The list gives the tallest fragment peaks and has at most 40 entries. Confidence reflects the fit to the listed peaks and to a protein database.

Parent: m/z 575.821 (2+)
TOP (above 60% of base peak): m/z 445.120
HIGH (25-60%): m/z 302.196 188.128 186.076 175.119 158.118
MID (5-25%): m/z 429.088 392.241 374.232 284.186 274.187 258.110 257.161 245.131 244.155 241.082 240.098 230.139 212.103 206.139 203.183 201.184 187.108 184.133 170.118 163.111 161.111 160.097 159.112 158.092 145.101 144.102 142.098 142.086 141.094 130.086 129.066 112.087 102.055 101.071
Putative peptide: [iTRAQ8plex]-SVEQEVR
Match confidence: 90%
Calculated mass: 1149.6297 Da | Share of listed intensity explained: 18% | Bonds covered: 3 of 6 | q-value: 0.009 | From protein: FAST kinase domain-containing protein 4 (Tbrg4, Q5M9G9) | Residues: 165-171 | Neutral mass: 1149.627 Da | Order not shown by the fragments: V2-E5
Annotated peaks:
| m/z | ion |
|---|---|
| 175.119 | y1 |
| 274.187 | y2 |
| 392.241 | b1 |
| 158.092 | y1-NH3 |
| 257.161 | y2-NH3 |
| 101.071 | immonium Q |
| 102.055 | immonium E |
| 112.087 | immonium R-NH3 |

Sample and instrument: The sample under study is from Rattus rattus. The sample was digested using trypsin. Measured on LTQ Orbitrap Velos (HCD).